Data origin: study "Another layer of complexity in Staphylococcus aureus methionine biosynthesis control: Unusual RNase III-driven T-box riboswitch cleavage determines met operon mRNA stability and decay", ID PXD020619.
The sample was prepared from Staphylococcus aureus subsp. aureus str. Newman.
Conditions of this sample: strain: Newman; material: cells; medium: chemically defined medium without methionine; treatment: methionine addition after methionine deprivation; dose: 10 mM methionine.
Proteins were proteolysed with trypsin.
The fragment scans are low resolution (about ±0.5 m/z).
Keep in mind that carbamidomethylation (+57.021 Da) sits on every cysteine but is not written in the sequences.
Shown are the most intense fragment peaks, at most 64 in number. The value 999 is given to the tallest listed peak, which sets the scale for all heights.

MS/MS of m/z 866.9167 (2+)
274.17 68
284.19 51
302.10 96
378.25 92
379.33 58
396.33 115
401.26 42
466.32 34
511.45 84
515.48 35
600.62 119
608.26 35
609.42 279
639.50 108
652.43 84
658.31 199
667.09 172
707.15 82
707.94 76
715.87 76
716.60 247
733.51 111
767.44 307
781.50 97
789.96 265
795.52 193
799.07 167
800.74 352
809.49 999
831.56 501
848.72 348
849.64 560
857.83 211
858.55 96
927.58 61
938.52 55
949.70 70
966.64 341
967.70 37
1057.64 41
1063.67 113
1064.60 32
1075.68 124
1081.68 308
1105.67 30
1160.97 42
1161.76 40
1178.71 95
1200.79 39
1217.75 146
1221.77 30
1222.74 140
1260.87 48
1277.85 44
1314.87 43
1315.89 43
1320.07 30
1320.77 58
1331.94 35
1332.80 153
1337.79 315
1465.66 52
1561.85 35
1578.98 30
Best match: DWVDK[+8.0142]DGNHFDQLK[+8.0142]
Probability: 99%
Other contenders: none found
Modified residues: a heavy SILAC label on K5 and a heavy SILAC label on K14; Formula: C64[13C]12H109N17[15N]4O25; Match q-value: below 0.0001; From protein: Thymidylate synthase (thyA, A6QGX8); Residues: 155-168; Neutral mass: 1731.819 Da; Stretches of unproven order: G7-N8
Peak labels:
274.17  a_2
284.19  b_2-H2O
302.10  b_2
396.33  y_3
401.26  b_3
511.45  y_4
600.62  y_10-H2O^2+
609.42  y_10^2+
652.43  b_5
667.09  y_11^2+
716.60  y_12^2+
733.51  b_12^2+
767.44  b_6
789.96  b_13^2+
795.52  y_6
800.74  y_13-H2O^2+
809.49  y_13^2+
857.83  prec-H2O^2+
938.52  b_8
949.70  y_8-NH3
966.64  y_8
967.70  y_8 13C
1057.64  b_9-H2O
1063.67  y_9-H2O
1075.68  b_9
1081.68  y_9
1200.79  y_10-NH3
1217.75  y_10
1222.74  b_10
1314.87  y_11-H2O
1315.89  y_11-NH3
1320.77  b_11-NH3
1332.80  y_11
1337.79  b_11
1465.66  b_12
1561.85  b_13-NH3
1578.98  b_13